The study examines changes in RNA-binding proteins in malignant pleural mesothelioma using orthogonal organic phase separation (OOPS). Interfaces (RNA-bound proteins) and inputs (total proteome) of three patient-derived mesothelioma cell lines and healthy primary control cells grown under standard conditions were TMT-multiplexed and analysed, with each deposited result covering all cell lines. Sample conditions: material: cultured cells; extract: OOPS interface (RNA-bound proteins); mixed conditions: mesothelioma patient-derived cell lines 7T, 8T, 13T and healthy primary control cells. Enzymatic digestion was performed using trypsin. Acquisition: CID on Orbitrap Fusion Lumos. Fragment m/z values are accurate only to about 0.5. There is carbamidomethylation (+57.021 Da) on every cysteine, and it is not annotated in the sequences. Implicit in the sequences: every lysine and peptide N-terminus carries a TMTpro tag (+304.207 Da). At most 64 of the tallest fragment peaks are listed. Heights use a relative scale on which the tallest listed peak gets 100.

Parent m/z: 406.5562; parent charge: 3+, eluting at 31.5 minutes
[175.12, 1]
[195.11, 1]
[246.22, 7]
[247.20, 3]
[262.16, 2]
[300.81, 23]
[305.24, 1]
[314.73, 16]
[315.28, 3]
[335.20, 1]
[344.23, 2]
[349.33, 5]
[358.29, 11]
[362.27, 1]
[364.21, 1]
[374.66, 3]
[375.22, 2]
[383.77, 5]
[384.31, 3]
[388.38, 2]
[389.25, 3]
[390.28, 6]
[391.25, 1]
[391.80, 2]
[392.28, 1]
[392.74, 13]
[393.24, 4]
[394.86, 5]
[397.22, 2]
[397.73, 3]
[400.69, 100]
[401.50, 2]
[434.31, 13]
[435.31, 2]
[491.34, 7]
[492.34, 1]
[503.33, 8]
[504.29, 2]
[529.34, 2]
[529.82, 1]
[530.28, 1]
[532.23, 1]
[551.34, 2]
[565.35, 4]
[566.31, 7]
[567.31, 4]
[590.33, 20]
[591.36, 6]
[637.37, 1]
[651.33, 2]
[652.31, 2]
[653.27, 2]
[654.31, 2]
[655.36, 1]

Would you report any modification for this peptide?
The answer is no.

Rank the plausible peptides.
1. EGHSINTR: very high

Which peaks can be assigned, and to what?
b3++ (314.73) | b4++ (358.29) | y3+ (390.28) | y3+ iso1 (391.25) | y7++ (392.74) | p-H2O+++ (400.69) | b1+ (434.31) | b1+ iso1 (435.31) | b2+ (491.34) | b2+ iso1 (492.34) | y4+ (503.33) | y4+ iso1 (504.29) | y5+ (590.33) | y5+ iso1 (591.36)